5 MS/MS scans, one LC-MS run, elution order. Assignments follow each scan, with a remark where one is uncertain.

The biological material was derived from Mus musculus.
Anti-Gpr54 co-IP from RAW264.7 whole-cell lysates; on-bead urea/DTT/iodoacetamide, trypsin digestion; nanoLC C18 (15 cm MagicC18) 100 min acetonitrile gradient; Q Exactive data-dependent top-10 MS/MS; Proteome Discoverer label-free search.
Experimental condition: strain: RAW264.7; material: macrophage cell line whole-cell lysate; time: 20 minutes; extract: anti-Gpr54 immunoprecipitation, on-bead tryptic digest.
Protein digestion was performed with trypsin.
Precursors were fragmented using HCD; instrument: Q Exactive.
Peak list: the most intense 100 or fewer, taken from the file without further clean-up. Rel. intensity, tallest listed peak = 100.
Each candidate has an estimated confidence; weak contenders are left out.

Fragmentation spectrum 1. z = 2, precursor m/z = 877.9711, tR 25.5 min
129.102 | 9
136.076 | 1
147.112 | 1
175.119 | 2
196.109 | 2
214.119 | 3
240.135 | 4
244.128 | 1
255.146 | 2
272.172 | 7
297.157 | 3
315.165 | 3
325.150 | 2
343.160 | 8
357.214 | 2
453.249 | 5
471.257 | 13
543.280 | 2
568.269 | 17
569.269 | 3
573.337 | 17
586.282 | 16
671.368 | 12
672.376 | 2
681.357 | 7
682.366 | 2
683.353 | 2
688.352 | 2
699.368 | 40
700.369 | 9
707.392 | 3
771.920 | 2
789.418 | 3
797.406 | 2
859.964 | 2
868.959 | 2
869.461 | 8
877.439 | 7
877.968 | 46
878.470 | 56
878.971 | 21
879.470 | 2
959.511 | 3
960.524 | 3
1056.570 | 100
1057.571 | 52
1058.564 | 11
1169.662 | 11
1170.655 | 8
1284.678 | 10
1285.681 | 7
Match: [Formyl]-KGEKDIPGLTDTTVPR (80%)
Ions assigned:
* 129.102 = a_1
* 175.119 = y_1
* 196.109 = b_2-H2O
* 214.119 = b_2
* 244.128 = KD internal
* 255.146 = y_2-NH3
* 272.172 = y_2
* 315.165 = a_3
* 325.150 = b_3-H2O
* 343.160 = b_3
* 357.214 = KDI internal
* 453.249 = b_4-H2O
* 471.257 = b_4
* 568.269 = b_5-H2O
* 569.269 = b_5-H2O 13C
* 573.337 = y_5
* 586.282 = b_5
* 681.357 = b_6-H2O
* 682.366 = b_6-H2O 13C
* 688.352 = y_6
* 699.368 = b_6
* 700.369 = b_6 13C
* 789.418 = y_7
* 868.959 = p-H2O^2
* 869.461 = p-NH3^2
* 877.968 = p^2
* 878.470 = p^2 13C
* 878.971 = p^2 13C2
* 879.470 = p^2 13C3
* 959.511 = y_9
* 1056.570 = y_10
* 1057.571 = y_10 13C
* 1169.662 = y_11
* 1284.678 = y_12
* 1285.681 = y_12 13C

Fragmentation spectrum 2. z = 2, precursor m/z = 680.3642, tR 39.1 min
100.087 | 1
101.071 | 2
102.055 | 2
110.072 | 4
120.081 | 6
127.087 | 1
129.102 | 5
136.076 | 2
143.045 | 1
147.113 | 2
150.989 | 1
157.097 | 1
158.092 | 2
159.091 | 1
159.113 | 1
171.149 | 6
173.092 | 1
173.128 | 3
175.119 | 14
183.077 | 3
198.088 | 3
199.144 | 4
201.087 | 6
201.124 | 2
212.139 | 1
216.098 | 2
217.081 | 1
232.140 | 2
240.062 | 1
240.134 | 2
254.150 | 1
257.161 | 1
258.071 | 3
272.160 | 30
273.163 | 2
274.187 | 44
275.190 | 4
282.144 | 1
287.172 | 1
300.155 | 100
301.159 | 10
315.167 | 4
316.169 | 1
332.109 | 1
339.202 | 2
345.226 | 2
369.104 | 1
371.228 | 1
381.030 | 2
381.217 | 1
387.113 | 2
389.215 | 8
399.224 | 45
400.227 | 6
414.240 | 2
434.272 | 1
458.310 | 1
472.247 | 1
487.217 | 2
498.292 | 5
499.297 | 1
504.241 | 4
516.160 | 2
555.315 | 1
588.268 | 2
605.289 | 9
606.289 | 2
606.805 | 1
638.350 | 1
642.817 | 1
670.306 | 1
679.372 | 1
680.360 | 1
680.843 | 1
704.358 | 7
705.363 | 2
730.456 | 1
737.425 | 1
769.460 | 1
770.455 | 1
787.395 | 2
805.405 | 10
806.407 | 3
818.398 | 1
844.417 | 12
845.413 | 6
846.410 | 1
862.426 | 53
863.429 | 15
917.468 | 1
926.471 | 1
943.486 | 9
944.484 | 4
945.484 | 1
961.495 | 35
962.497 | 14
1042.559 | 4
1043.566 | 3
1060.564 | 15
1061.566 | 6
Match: [Formyl]-TAVVVGTVTDDVR (90%)
Protein: Large ribosomal subunit protein eL18 (Rpl18, P35980) | Position in protein: 79-91 | Order not fixed by the main ion series: T1-A2
Ions assigned:
* 102.055 = a_1
* 129.102 = VG-CO internal
* 157.097 = VG internal
* 158.092 = y_1-NH3
* 171.149 = VV-CO internal
* 173.092 = a_2
* 173.128 = TV-CO internal
* 175.119 = y_1
* 183.077 = b_2-H2O
* 199.144 = VV internal
* 201.087 = b_2
* 201.124 = TV internal
* 217.081 = TD internal
* 257.161 = y_2-NH3
* 272.160 = a_3
* 273.163 = a_3 13C
* 274.187 = y_2
* 275.190 = y_2 13C
* 282.144 = b_3-H2O
* 300.155 = b_3
* 301.159 = b_3 13C
* 332.109 = TDD internal
* 371.228 = a_4
* 381.217 = b_4-H2O
* 389.215 = y_3
* 399.224 = b_4
* 400.227 = b_4 13C
* 472.247 = y_9-H2O^2
* 487.217 = y_4-NH3
* 498.292 = b_5
* 499.297 = b_5 13C
* 504.241 = y_4
* 555.315 = b_6
* 588.268 = y_5-NH3
* 605.289 = y_5
* 606.289 = y_5 13C
* 638.350 = b_7-H2O
* 680.360 = p^2
* 704.358 = y_6
* 705.363 = y_6 13C
* 737.425 = b_8-H2O
* 787.395 = y_7-H2O
* 805.405 = y_7
* 806.407 = y_7 13C
* 844.417 = y_8-H2O
* 845.413 = y_8-H2O 13C
* 846.410 = y_8-H2O 13C2
* 862.426 = y_8
* 863.429 = y_8 13C
* 943.486 = y_9-H2O
* 944.484 = y_9-H2O 13C
* 945.484 = y_9-H2O 13C2
* 961.495 = y_9
* 962.497 = y_9 13C
* 1042.559 = y_10-H2O
* 1043.566 = y_10-H2O 13C
* 1060.564 = y_10
* 1061.566 = y_10 13C

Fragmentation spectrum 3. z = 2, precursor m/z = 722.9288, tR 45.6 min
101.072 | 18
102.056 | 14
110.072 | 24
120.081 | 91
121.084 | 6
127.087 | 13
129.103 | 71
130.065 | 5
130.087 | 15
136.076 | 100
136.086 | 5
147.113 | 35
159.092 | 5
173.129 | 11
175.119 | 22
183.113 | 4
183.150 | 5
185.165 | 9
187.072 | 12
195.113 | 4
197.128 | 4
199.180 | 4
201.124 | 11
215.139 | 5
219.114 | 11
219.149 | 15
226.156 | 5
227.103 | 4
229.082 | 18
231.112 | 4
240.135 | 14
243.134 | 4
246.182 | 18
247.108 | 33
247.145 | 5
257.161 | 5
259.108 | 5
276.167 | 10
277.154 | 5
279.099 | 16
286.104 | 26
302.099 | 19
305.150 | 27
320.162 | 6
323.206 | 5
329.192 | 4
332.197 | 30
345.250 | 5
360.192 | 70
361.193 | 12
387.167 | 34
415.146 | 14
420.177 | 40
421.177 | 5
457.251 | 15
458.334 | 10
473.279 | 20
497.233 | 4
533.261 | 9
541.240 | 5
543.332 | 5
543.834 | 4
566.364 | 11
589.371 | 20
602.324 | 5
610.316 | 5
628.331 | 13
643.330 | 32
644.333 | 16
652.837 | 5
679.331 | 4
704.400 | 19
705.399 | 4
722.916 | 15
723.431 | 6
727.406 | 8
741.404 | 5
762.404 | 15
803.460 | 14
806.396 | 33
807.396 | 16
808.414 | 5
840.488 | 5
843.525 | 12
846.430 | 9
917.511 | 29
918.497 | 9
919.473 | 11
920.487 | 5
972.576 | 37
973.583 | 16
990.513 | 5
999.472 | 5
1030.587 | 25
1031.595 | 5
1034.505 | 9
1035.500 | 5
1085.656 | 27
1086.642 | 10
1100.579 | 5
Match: [Formyl]-AFLIEEQKIVVK (85%)
Protein: Large ribosomal subunit protein eL34 (Rpl34, Q9D1R9) | Position in protein: 94-105 | Order not fixed by the main ion series: A1-F2, E6-K8
Ions assigned:
* 101.072 = immonium Q
* 102.056 = immonium E
* 120.081 = immonium F
* 121.084 = immonium F 13C
* 129.103 = y_1-H2O
* 130.087 = y_1-NH3
* 147.113 = y_1
* 219.114 = a_2
* 246.182 = y_2
* 247.108 = b_2
* 332.197 = a_3
* 345.250 = y_3
* 360.192 = b_3
* 361.193 = b_3 13C
* 458.334 = y_4
* 473.279 = b_4
* 543.332 = y_9^2
* 543.834 = y_9^2 13C
* 602.324 = b_5
* 843.525 = y_7
* 972.576 = y_8
* 973.583 = y_8 13C
* 1085.656 = y_9

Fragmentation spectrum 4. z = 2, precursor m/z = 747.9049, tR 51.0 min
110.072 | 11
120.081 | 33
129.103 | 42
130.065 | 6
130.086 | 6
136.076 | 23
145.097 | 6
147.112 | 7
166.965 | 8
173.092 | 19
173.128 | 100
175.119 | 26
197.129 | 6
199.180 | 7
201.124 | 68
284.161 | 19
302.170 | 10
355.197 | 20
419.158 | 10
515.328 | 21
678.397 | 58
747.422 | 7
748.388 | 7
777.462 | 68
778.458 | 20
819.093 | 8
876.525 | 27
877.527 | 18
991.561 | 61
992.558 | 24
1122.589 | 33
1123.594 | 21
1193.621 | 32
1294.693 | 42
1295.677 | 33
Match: TVTAMDVVYALK[Formyl]R (90%)
Order not fixed by the main ion series: T1-V2, A10-K12
Ions assigned:
* 136.076 = immonium Y
* 145.097 = TA-CO internal
* 173.092 = TA internal
* 173.128 = a_2
* 175.119 = y_1
* 201.124 = b_2
* 284.161 = b_3-H2O
* 302.170 = b_3
* 355.197 = b_4-H2O
* 419.158 = TAMD internal
* 515.328 = y_4
* 678.397 = y_5
* 777.462 = y_6
* 778.458 = y_6 13C
* 876.525 = y_7
* 877.527 = y_7 13C
* 991.561 = y_8
* 992.558 = y_8 13C
* 1122.589 = y_9
* 1123.594 = y_9 13C
* 1193.621 = y_10
* 1294.693 = y_11

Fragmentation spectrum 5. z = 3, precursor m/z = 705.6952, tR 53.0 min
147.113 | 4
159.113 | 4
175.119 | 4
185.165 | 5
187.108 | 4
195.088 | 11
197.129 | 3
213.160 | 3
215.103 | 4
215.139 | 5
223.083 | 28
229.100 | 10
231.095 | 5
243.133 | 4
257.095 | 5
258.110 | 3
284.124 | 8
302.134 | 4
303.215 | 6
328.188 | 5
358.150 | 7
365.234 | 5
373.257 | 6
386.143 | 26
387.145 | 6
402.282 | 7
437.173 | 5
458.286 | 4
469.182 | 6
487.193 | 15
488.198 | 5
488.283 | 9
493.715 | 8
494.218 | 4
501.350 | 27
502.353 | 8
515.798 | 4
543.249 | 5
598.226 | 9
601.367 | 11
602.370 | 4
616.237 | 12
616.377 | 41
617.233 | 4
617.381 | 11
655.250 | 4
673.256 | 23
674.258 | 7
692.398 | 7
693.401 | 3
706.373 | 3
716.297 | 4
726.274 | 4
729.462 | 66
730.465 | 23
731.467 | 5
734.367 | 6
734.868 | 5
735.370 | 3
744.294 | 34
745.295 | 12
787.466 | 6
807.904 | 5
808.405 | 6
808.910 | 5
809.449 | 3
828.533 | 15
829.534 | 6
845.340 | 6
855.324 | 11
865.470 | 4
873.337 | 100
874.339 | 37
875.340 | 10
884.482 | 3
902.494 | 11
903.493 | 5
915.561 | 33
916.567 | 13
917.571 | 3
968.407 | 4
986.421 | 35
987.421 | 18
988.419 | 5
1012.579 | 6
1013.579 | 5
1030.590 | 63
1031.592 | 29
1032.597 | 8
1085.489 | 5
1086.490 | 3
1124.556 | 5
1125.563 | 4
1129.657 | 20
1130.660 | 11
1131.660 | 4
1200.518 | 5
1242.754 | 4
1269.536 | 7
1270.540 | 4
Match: [Formyl]-GHYTEGAELVDSVLDVVRK (90%)
Order not fixed by the main ion series: G1-H2
Ions assigned:
* 147.113 = y_1
* 159.113 = SV-CO internal
* 185.165 = LV-CO internal
* 187.108 = SV internal
* 195.088 = a_2
* 213.160 = LV internal
* 215.103 = VD internal
* 215.139 = EL-CO internal
* 223.083 = b_2
* 231.095 = TE internal
* 243.133 = EL internal
* 258.110 = EGA internal
* 284.124 = VDS-H2O internal
* 302.134 = VDS internal
* 303.215 = y_2
* 328.188 = LVD internal
* 358.150 = a_3
* 365.234 = y_6^2
* 386.143 = b_3
* 387.145 = b_3 13C
* 402.282 = y_3
* 437.173 = b_8^2
* 458.286 = y_8^2
* 469.182 = b_4-H2O
* 487.193 = b_4
* 488.198 = b_4 13C
* 493.715 = b_9^2
* 494.218 = b_9^2 13C
* 501.350 = y_4
* 502.353 = y_4 13C
* 515.798 = y_9^2
* 543.249 = b_10^2
* 598.226 = b_5-H2O
* 616.237 = b_5
* 616.377 = y_5
* 617.381 = y_5 13C
* 655.250 = b_6-H2O
* 673.256 = b_6
* 674.258 = b_6 13C
* 716.297 = a_7
* 729.462 = y_6
* 730.465 = y_6 13C
* 731.467 = y_6 13C2
* 744.294 = b_7
* 745.295 = b_7 13C
* 828.533 = y_7
* 829.534 = y_7 13C
* 845.340 = a_8
* 855.324 = b_8-H2O
* 865.470 = y_16^2
* 873.337 = b_8
* 874.339 = b_8 13C
* 875.340 = b_8 13C2
* 915.561 = y_8
* 916.567 = y_8 13C
* 917.571 = y_8 13C2
* 968.407 = b_9-H2O
* 986.421 = b_9
* 987.421 = b_9 13C
* 988.419 = b_9 13C2
* 1012.579 = y_9-H2O
* 1013.579 = y_9-H2O 13C
* 1030.590 = y_9
* 1031.592 = y_9 13C
* 1032.597 = y_9 13C2
* 1085.489 = b_10
* 1086.490 = b_10 13C
* 1129.657 = y_10
* 1130.660 = y_10 13C
* 1131.660 = y_10 13C2
* 1200.518 = b_11
* 1269.536 = b_12-H2O
* 1270.540 = b_12-H2O 13C